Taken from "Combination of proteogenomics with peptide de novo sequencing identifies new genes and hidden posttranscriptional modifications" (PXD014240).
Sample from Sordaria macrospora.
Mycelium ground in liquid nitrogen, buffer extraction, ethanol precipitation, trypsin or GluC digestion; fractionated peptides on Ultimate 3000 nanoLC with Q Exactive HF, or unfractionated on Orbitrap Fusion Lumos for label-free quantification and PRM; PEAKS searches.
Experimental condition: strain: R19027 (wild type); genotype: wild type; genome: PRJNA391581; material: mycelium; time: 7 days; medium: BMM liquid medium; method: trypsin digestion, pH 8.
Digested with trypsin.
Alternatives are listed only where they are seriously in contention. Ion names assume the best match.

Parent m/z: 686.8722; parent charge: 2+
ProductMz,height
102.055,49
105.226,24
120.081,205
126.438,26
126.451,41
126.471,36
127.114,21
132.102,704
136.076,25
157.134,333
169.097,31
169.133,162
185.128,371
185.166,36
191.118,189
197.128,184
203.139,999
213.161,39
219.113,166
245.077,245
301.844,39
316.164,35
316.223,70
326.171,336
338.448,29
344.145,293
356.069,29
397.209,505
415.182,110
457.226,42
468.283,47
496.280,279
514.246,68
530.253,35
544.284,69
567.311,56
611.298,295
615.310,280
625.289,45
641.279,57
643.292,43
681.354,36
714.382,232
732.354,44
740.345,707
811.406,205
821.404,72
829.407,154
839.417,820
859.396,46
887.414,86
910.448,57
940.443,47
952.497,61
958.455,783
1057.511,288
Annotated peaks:
* 102.06 = Imm-E
* 120.08 = Imm-F
* 132.10 = y1
* 169.10 = internal AP
* 169.13 = internal PV-CO
* 185.13 = y2-H2O
* 185.17 = internal VI-CO
* 191.12 = a2
* 197.13 = internal PV
* 203.14 = y2
* 213.16 = internal VI
* 219.11 = b2
* 245.08 = internal DE
* 316.16 = b3
* 316.22 = y3
* 326.17 = internal PVE
* 344.15 = internal VDE
* 397.21 = internal APVE
* 415.18 = internal EAVD
* 457.23 = internal DEVI
* 496.28 = internal PVEAV
* 615.31 = b6
* 714.38 = b7
* 811.41 = b8-H2O
* 829.41 = b8
* 940.44 = b9-H2O
* 958.46 = b9
* 1057.51 = b10
Leading candidate: FAPVEAVDEVIAL
Estimated confidence: confident
Modified residues: none
Chemical formula: C64H101N13O20
Monoisotopic mass: 1371.7286 Da
Precursor error: +0.9 ppm
Share of listed intensity explained: 68%
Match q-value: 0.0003
Source protein: serine--tRNA ligase (SMACR_07013, A0A8S8ZA81)
Residues: 51-63
Taxon: Sordaria macrospora
Cleavage: one end was not made by the enzyme